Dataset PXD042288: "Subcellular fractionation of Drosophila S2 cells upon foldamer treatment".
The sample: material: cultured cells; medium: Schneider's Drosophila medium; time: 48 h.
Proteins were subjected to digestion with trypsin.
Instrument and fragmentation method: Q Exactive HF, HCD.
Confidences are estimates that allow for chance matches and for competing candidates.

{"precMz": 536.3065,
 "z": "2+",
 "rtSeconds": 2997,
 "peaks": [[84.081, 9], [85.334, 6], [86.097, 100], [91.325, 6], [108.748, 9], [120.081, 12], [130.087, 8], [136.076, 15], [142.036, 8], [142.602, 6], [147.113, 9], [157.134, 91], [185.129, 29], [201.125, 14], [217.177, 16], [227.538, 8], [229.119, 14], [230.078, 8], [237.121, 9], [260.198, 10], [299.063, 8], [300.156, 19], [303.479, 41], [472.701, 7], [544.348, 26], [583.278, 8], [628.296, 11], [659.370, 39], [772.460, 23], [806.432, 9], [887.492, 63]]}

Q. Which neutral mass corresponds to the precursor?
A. 1070.598 Da, obtained as 2 × (m/z − 1.00728).

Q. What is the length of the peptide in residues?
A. 10 residues in total.

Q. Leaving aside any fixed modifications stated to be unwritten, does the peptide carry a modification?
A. Negative.

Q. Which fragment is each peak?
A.
| m/z | ion |
|---|---|
| 147.113 | y1 |
| 260.198 | y2 |
| 544.348 | y5 |
| 659.370 | y6 |
| 772.460 | y7 |
| 887.492 | y8 |
| 185.129 | b2 |
| 300.156 | b3 |
| 130.087 | y1-NH3 |
| 157.134 | a2 |
| 201.125 | LD-CO internal |
| 229.119 | LD internal |
| 84.081 | imm(K-NH3) |
| 86.097 | imm(L/I) |

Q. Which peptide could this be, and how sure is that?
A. ALDIDGNLLK (prob. 0.99)

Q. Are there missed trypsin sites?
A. Zero.

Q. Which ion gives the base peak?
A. For m/z 86.097, the assignment is imm(L/I): the immonium ion of leucine or isoleucine.

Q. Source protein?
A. E3 ubiquitin-protein ligase CHIP (STUB1, Q9XYW6), residues 74 to 83.